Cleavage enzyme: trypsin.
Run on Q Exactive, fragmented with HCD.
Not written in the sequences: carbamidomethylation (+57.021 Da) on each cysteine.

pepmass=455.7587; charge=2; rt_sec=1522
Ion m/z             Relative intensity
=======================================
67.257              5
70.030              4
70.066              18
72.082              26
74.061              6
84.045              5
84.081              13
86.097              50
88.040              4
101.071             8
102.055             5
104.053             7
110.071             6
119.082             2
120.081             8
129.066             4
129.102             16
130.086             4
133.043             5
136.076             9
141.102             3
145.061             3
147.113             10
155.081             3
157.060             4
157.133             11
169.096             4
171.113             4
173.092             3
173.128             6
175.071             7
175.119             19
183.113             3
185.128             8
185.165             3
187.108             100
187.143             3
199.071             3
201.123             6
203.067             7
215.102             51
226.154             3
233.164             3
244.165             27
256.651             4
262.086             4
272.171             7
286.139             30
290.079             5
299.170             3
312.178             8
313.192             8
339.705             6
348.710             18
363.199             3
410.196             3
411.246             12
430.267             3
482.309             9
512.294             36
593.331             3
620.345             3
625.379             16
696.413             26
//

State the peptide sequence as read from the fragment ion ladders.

Charge 2+ and m/z 455.7587 put the neutral mass of the precursor at 909.503 Da.

Beginning at water plus a proton (19.018), read the y ions from the C-terminus:
y1 175.119: +156.101 = R
y2 312.178: +137.059 = H
y3 411.246: +99.068 = V
y4 512.294: +101.048 = T
y5 625.379: +113.085 = L/I
y6 696.413: +71.034 = A
Step from the last y ion to MH+: 214.10 = possibly D + V (order not shown)

b-ion series, N-terminus onward, starting at 1.007 (a proton):
b2 215.102: +214.095 = possibly D + V (order not shown)
b3 286.139: +71.037 = A

Together the steps give [214.095]ALTVHR, with each open stretch written as its mass. Mass does not tell L from I, so L stands for either.

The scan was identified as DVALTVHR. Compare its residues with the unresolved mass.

214.095 Da is DV, whose residues add up to 214.095.
The whole peptide comes to 909.503 Da, against 909.503 measured.

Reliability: almost certain, 99%
Annotated peaks: 187.108 a2, 215.102 b2, 86.097 imm L/I, 512.294 y4, 286.139 b3, 72.082 imm V, 696.413 y6, 175.119 y1, 348.710 y6 2+, 625.379 y5, 411.246 y3, 157.133 int AL-CO, 313.192 y5 2+, 312.178 y2, 185.128 int AL, 339.705 y6-H2O 2+, 74.061 imm T, 110.071 imm H, 173.128 int TV-CO, 201.123 int TV, 171.113 int VA, 256.651 y4 2+, 88.040 a1, 183.113 int TV-H2O